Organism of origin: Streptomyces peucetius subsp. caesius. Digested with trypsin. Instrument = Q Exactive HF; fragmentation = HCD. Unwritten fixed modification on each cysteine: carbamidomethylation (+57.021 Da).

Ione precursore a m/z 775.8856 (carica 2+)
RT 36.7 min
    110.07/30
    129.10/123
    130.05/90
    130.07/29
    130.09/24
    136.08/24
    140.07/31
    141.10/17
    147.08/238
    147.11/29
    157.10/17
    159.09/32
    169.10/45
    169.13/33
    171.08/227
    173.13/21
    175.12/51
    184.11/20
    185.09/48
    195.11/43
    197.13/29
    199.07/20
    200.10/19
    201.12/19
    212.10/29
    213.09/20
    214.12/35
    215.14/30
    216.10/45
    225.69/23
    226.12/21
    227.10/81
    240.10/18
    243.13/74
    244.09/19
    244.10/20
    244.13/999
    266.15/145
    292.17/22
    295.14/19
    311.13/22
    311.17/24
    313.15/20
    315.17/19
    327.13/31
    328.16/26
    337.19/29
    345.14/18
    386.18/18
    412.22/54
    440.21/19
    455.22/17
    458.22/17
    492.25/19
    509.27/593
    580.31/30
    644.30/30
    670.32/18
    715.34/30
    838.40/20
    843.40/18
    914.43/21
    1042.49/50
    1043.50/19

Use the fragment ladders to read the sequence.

From precursor m/z 775.8856 and charge 2+, the neutral mass comes to 1549.757 Da.

In the y series, reading runs from the C-terminus and begins at water plus a proton (19.018):
y1 147.08: +128.06 = Q
y2 244.13: +97.05 = P
y3 315.17: +71.04 = A
y4 412.22: +97.05 = P
y5 509.27: +97.05 = P
y6 580.31: +71.04 = A
What is left from the last y ion to MH+: 970.45 = residues not identified by this step

b series read N-terminus first; origin at a proton (1.007):
b2 243.13: +242.12 = a mass that would fit E + L/I, or K + N
b4 458.22: +215.09 = a mass that would fit N + T, or Q + S
b5 644.30: +186.08 = W
b6 715.34: +71.04 = A
b7 843.40: +128.06 = Q
b9 1042.49: +199.09 = a mass that would fit A + Q

Given the precursor mass, the b ion at 843.40 and the y ion at 580.31 break bonds that are 128.06 apart: Q

So far the sequence reads <gap 242.12><gap 215.09>WAQQAPPAPQ, with masses in place of the unread parts.

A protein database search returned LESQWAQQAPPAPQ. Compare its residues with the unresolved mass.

242.12 Da is LE, whose residues add up to 242.127.
215.09 Da is SQ, whose residues add up to 215.091.
Its calculated mass is 1549.753 Da, and the precursor gives 1549.757.

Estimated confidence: 99%
Annotated peaks:
y_1-NH3+: 130.05
internal AP-CO: 141.10
y_1+: 147.08
W immonium: 159.09
internal AP: 169.10
internal PP: 195.11
internal AQ: 200.10
a_2+: 215.14
internal SQ: 216.10
y_2-H2O+: 226.12
y_2-NH3+: 227.10
b_2+: 243.13
y_2+: 244.13
internal APP: 266.15
y_3+: 315.17
internal ESQ-H2O: 327.13
internal AQQ: 328.16
internal APPA: 337.19
internal ESQ: 345.14
internal QWA: 386.18
y_4+: 412.22
b_4-H2O+: 440.21
b_4+: 458.22
y_5-NH3+: 492.25
y_5+: 509.27
y_6+: 580.31
b_5+: 644.30
b_6+: 715.34
b_7+: 843.40
b_9+: 1042.49